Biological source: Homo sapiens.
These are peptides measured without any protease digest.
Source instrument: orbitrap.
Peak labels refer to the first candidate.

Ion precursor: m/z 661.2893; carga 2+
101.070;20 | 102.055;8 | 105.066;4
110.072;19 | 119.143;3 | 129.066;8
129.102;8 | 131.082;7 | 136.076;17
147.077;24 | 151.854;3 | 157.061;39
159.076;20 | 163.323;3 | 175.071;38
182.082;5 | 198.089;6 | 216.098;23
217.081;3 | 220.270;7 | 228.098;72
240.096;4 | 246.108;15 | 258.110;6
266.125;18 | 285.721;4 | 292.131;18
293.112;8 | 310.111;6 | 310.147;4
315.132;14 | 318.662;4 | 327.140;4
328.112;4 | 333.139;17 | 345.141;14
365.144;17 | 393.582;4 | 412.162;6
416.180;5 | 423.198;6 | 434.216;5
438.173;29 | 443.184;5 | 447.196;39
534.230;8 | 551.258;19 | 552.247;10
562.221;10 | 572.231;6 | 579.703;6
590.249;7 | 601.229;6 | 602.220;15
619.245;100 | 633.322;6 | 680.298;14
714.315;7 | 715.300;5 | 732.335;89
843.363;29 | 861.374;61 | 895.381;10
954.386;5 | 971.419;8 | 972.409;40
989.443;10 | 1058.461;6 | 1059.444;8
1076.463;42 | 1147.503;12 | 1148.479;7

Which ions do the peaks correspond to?
182.082	y_1 +Y
447.196	y_3 +HQ
562.221	y_4 +D
619.245	y_5 +G
732.335	y_6 +I
861.374	y_7 +E
989.443	y_8 +Q
1076.463	y_9 +S
1147.503	y_10 +A
175.071	b_2 +SS
246.108	b_3 +A
333.139	b_4 +S
590.249	b_6 +QE
292.131	y_2-H2O
293.112	y_2-NH3
601.229	y_5-H2O
602.220	y_5-NH3
714.315	y_6-H2O
715.300	y_6-NH3
843.363	y_7-H2O
971.419	y_8-H2O
972.409	y_8-NH3
1058.461	y_9-H2O
1059.444	y_9-NH3
157.061	b_2-H2O
228.098	b_3-H2O
315.132	b_4-H2O
443.184	b_5-H2O
572.231	b_6-H2O
147.077	a_2
131.082	int. SA-CO
159.076	int. SA
198.089	int. SQ-H2O
216.098	int. SQ
240.096	int. QE-H2O
258.110	int. QE
266.125	int. HQ
345.141	int. SQE
416.180	int. ASQE
423.198	int. IGDH
438.173	int. GDHQ
101.070	imm Q
102.055	imm E
110.072	imm H
136.076	imm Y

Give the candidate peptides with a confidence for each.
SSASQEIGDHQY (0.99)